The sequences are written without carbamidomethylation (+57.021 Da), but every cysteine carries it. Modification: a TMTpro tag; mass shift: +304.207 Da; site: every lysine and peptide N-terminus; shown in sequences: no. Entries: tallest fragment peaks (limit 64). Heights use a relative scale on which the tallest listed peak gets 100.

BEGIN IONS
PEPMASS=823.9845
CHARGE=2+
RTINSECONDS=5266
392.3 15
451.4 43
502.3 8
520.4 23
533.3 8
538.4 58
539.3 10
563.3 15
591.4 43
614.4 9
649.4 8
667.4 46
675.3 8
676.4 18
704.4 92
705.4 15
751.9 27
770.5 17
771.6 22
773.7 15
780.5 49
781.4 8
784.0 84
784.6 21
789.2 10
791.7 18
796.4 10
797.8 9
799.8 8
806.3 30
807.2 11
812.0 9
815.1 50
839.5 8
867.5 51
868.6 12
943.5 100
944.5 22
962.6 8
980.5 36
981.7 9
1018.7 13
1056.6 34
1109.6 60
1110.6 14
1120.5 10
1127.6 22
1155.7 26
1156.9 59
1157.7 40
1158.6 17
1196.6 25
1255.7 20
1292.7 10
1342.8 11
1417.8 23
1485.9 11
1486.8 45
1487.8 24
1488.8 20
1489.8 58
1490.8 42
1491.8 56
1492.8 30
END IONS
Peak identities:
y5 943.5
b4 704.4
b7 1109.6
y2 538.4
b5 867.5
prec-H2O^2 815.1
y4 780.5
y3 667.4
b3 591.4
y1 451.4
b6 980.5
y6 1056.6
b8 1196.6
b2 or y2-H2O 520.4
y7 1127.6
y5 iso1 944.5
y8 1255.7
a4 676.4
b4 iso1 705.4
b1 392.3
a3 563.3
b7 iso1 1110.6
b5 iso1 868.6
y2 iso1 539.3
b6 iso1 981.7
y4 iso1 781.4
b2-H2O 502.3
b6-H2O 962.6
y3-H2O 649.4
a5 839.5
Call: SQAIYLESK
Certainty: confident, 99%
Mods: only the fixed ones
Calculated mass: 1645.9536 Da
Mass error: +0.5 ppm
Bonds covered: 8 of 8
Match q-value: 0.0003
From protein: Sin3 histone deacetylase corepressor complex component SDS3 (SUDS3, Q9H7L9)
Neutral mass: 1645.954 Da

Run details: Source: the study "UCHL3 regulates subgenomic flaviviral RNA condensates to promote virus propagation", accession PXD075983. The sample was prepared from Homo sapiens. Digestion of the proteins employed trypsin. For these measurements the instrument was Q Exactive HF and fragmentation was done by CID. Fragments were measured at unit resolution, so match them within 0.5 m/z.